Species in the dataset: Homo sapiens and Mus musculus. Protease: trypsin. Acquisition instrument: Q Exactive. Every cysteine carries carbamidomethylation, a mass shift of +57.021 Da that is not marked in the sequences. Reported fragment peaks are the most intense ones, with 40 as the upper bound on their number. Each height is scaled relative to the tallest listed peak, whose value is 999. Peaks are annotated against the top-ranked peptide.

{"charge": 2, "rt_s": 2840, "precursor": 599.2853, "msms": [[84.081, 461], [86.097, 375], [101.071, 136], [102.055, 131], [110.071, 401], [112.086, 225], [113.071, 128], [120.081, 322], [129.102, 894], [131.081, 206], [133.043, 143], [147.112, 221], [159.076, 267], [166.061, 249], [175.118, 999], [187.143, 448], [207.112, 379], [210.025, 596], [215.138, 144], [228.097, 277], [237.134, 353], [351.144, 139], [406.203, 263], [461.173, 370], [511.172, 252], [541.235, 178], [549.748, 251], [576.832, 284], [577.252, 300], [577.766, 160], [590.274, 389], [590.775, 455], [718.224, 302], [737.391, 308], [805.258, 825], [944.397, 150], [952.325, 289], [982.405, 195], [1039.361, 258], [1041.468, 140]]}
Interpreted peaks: 175.118 is y1 +R, 737.391 is y7, 549.748 is y10++ +HSD(na), 237.134 is b2 +VH, 461.173 is b4 +SD(na), 944.397 is y9-NH3, 541.235 is y10-NH3++, 590.274 is precursor-H2O++, 590.775 is precursor-NH3++, 110.071 is imm(H), 112.086 is imm(R-NH3), 120.081 is imm(F)
Candidate sequences: {"VHSDFTAAATR and a sodium ion in place of a proton (+21.982 Da), position not fixed by the fragments": 0.40}
Precursor neutral mass: 1196.556 Da